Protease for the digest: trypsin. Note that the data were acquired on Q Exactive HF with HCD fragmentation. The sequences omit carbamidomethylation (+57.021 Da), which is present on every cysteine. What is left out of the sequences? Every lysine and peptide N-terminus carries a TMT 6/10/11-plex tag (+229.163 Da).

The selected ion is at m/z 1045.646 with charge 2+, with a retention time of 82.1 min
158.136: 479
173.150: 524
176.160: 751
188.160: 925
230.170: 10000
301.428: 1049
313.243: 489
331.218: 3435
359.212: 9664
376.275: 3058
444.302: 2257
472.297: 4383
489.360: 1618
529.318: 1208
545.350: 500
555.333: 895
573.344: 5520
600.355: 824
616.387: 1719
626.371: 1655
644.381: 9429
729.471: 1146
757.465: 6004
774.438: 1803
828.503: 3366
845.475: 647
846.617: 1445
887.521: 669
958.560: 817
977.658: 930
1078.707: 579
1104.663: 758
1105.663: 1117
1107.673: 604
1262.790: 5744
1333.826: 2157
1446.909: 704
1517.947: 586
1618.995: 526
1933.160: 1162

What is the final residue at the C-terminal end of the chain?
Lysine, K.

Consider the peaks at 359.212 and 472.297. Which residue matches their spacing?
The gap comes to 113.085. The residue that fits is leucine or isoleucine (L/I), residue mass 113.084.

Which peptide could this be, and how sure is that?
1. EITALAPSTMKIK (confidence 99%)

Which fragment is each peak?
mz,ion
230.170,cleaved tag
331.218,a1
359.212,b1
376.275,y1
444.302,a2
472.297,b2
489.360,y2
545.350,a3
555.333,b3-H2O
573.344,b3
616.387,a4
626.371,b4-H2O
644.381,b4
729.471,a5
757.465,b5
774.438,PSTMK internal
828.503,b6
846.617,y3
887.521,PSTMKI internal
977.658,y4
1078.707,y5
1262.790,y7
1333.826,y8
1446.909,y9
1517.947,y10
1618.995,y11

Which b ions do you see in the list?
b1, b2, b3, b4, b5 and b6.

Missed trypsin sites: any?
Count: 1. Location: after K11.

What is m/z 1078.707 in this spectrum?
The annotation at m/z 1078.707 is y5, which stands for the last 5 residues (TMKIK), charge 1+.